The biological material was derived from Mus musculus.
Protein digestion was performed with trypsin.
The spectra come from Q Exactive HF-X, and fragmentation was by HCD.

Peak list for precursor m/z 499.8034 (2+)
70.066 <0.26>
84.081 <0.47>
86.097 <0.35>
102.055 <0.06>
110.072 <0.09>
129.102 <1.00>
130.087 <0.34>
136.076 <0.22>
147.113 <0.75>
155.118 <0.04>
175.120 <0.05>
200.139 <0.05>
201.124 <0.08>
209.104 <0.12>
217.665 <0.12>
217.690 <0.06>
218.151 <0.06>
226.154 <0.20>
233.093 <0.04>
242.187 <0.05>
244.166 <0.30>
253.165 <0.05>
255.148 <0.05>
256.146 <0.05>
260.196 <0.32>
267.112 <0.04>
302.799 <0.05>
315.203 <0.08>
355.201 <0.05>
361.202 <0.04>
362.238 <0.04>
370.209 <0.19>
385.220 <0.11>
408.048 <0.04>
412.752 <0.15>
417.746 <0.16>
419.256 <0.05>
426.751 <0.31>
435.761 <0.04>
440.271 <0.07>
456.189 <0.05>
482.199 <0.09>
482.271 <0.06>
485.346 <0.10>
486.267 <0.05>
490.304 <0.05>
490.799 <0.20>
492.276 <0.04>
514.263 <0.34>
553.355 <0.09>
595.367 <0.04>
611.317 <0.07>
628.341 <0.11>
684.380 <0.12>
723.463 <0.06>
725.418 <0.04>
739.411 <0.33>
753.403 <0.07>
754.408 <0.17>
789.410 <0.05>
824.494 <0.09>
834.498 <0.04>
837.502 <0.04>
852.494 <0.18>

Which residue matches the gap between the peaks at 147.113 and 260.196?
The gap amounts to 113.083; the matching residue is leucine or isoleucine (L/I) at residue mass 113.084.

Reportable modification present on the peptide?
Modifications to report: none.

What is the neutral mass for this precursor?
M = (m/z − 1.00728) × 2 = 997.592 Da.

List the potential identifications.
IRDEPKIK, probable

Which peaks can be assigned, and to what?
Imm-P (70.066) | Imm-K-NH3 (84.081) | Imm-L/I (86.097) | Imm-E (102.055) | y1-H2O (129.102) | y1-NH3 (130.087) | y1 (147.113) | int(PK) (226.154) | y2-H2O (242.187) | b2-NH3 (253.165) | y2 (260.196) | b6-H2O^2+ (361.202) | b6^2+ (370.209) | b3 (385.220) | b7-H2O^2+ (417.746) | b7^2+ (426.751) | y4 (485.346) | a4 (486.267) | prec-H2O^2+ (490.799) | b4 (514.263) | b5 (611.317) | b6 (739.411) | b7 (852.494)
Looks chimeric with: YNGLIHRK, 2+, precursor 500.79. Ions: y3 (440.271) | y4 (553.355) | y6 (723.463) | y7 (837.502)